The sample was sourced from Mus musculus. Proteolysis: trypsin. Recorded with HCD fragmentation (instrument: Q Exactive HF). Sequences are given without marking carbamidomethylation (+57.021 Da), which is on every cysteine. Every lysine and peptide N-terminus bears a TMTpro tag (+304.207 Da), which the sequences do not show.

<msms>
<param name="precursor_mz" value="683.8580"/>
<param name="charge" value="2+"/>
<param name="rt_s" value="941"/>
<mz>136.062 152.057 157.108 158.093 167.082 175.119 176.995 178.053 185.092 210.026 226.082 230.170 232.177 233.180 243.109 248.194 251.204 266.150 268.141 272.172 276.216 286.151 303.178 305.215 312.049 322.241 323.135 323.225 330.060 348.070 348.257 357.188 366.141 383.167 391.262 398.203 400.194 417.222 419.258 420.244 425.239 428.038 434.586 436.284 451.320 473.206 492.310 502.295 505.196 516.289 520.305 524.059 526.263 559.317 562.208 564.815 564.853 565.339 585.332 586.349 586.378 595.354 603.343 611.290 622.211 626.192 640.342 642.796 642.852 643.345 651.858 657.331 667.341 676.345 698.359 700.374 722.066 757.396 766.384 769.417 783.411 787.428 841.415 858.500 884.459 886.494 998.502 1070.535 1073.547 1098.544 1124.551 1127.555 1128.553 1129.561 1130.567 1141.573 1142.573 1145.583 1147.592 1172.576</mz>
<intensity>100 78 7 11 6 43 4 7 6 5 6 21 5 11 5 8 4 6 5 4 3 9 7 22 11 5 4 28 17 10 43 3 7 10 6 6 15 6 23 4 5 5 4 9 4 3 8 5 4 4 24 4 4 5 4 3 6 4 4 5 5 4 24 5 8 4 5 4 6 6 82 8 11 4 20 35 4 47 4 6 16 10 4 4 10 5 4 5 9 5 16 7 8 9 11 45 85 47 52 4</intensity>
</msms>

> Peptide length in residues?
Number of residues: 9.

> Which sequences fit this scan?
NTM[Oxidation]PSVNQR [0.99]

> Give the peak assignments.
157.108 is y1-H2O, 158.093 is y1-NH3, 175.119 is y1, 286.151 is y2-NH3, 303.178 is y2, 305.215 is intact tag, 391.262 is a1, 400.194 is y3-NH3, 417.222 is y3, 419.258 is b1, 492.310 is a2, 502.295 is b2-H2O, 516.289 is y4, 520.305 is b2, 603.343 is b3-CH4SO, 651.858 is prec-CH4SO++, 667.341 is b3, 700.374 is y6, 783.411 is y7-CH4SO, 787.428 is b5-CH4SO, 884.459 is y8-CH4SO, 886.494 is b6-CH4SO